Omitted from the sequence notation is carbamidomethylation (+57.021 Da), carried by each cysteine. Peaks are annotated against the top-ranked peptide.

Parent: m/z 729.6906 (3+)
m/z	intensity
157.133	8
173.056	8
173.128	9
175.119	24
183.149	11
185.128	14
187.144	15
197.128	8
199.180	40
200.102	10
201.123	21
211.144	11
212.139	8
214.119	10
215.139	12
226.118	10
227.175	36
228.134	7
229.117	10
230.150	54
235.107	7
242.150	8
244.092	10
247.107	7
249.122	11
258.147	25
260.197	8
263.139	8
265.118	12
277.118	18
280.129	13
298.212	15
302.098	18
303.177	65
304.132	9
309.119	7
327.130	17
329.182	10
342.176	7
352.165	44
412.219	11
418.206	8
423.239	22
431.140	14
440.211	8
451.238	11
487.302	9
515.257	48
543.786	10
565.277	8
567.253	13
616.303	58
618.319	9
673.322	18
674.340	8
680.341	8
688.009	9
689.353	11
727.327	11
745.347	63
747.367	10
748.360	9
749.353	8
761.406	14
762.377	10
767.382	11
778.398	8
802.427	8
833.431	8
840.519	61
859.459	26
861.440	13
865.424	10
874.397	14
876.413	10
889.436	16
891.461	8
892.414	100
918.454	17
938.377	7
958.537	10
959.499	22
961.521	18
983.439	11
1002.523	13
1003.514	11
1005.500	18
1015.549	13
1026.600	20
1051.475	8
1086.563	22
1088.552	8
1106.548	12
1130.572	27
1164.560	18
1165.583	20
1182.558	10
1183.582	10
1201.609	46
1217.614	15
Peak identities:
| m/z | ion |
|---|---|
| 175.119 | y1 |
| 303.177 | y2 |
| 418.206 | y3 |
| 515.257 | y4 |
| 616.303 | y5 |
| 745.347 | y6 |
| 892.414 | y7 |
| 1005.500 | y8 |
| 1106.548 | y9 |
| 227.175 | b2 |
| 298.212 | b3 |
| 861.440 | b8 |
| 918.454 | b9 |
| 1182.558 | b11 |
| 874.397 | y7-H2O |
| 1164.560 | b11-H2O |
| 199.180 | a2 |
Top candidate: LLAYGEDVGYTIFETPDQR
Est. probability: 99%
Alternatives: n/a
Mods: none | Calculated mass: 2186.0532 Da | Cleavages seen: 13 of 18 | Order not shown by the fragments: Y4-V8
Likely interfering peptide: DGEEWPLQLELK, charge 2, m/z 728.87; its peaks: b2 173.056, y2 260.197, b3 302.098, b4 431.140, y7 840.519, y8 1026.600

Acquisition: Experimental condition: organism: Synechococcus; treatment: cyanophage infection. Digest: trypsin. Instrument: Q Exactive, HCD.